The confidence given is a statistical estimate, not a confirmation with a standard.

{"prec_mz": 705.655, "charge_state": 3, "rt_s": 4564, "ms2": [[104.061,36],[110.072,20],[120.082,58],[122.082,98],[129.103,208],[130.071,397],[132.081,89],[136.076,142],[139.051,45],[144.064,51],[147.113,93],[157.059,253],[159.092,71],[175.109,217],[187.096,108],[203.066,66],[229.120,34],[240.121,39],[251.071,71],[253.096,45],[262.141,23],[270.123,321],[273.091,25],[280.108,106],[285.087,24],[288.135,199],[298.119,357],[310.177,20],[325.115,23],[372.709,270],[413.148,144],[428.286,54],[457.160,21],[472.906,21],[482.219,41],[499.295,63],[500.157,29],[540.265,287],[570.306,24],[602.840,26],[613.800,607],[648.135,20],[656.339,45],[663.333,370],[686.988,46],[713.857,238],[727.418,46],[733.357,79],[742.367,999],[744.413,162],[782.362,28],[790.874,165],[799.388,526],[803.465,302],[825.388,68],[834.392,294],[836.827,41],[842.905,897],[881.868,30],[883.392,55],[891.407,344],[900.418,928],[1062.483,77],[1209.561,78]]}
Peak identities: 744.413 = y7+, 372.709 = y7++, 540.265 = y10++ +GYD, 613.800 = y11++ +F, 663.333 = y12++ +V, 713.857 = y13++ +T, 742.367 = y14++ +G, 799.388 = y15++ +N, 842.905 = y16++ +S, 900.418 = y17++ +D, 1209.561 = y11-NH3+, 733.357 = y14-H2O++, 790.874 = y15-NH3++, 834.392 = y16-NH3++, 891.407 = y17-H2O++, 298.119 = b2-H2O+, 413.148 = b3-H2O+, 288.135 = a2+, 203.066 = int DS, 120.082 = immonium F, 136.076 = immonium Y, 159.092 = immonium W
Putative peptide: EWDSNGTVFGYDASSPARR
Match probability: 99%
Other contenders: none
Theoretical neutral mass: 2113.9453 Da | Matched intensity: 68% | Bonds covered: 9 of 18 | Neutral mass: 2113.943 Da | Residues the ladder does not order: E1-W2, G10-D12, A13-R19

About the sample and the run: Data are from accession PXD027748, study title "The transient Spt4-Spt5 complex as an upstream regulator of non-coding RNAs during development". The sample was taken from Paramecium tetraurelia. Experimental condition: material: whole-cell extract; time: beginning of sexual cycle (meiosis); medium: WGP medium, then starved; extract: anti-FLAG immunoprecipitate. The enzyme used for digestion was trypsin. MS/MS acquired on Q Exactive.